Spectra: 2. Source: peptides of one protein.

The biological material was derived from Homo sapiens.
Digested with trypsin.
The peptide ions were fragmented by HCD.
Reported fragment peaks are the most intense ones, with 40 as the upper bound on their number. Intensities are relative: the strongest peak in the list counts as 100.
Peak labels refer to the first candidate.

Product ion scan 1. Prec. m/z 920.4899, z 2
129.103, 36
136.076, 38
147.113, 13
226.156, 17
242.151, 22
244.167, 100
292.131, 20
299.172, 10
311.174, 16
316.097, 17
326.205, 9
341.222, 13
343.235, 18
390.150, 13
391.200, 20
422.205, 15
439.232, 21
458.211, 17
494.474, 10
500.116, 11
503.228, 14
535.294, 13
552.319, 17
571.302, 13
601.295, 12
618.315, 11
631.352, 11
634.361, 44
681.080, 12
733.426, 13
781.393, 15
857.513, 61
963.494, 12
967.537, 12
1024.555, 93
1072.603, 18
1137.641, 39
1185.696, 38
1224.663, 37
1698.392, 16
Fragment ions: y2 = 244.17, y9 = 1024.56, y5 = 634.36, y10 = 1137.64, immonium Y = 136.08, y11 = 1224.66, y1-H2O = 129.10, b5-CH4SO = 439.23, int YQ = 292.13, int VYQ = 391.20, y3 = 343.24, y2-H2O = 226.16, b6-CH4SO = 552.32, b5 = 503.23, y1 = 147.11, y6 = 733.43, y8 = 967.54, b3 = 299.17, y3-NH3 = 326.21
Possible sequences:
1. IGQGM[+15.9949]LSIGYAVYQVPK, probability 99%

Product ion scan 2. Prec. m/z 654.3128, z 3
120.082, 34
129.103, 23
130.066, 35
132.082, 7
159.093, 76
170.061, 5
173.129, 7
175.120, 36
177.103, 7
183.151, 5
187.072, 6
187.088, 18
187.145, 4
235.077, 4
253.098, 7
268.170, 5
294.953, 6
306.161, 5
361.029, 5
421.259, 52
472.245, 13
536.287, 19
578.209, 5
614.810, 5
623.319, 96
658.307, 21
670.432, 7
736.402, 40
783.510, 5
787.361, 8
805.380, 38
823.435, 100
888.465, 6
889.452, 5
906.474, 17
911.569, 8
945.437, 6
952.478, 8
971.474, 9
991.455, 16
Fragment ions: y7 = 823.44, y5 = 623.32, immonium W = 159.09, y3 = 421.26, y6 = 736.40, b7 = 805.38, y1 = 175.12, immonium F = 120.08, b6 = 658.31, y4 = 536.29, y8-CH4SO = 906.47, b8 = 991.46, b4 = 472.25, b7-H2O = 787.36, int GE = 187.07, int M[+15.9949]S = 235.08
Possible sequences:
1. KVEDGEFWM[+15.9949]SLSDFVR, probability 99%

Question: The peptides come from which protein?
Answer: Calpain-8 (CAPN8, A6NHC0).

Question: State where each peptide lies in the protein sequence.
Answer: KVEDGEFWMSLSDFVR (318-333), IGQGMLSIGYAVYQVPK (424-440).

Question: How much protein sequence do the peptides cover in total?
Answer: 33 of its 703 residues (5%).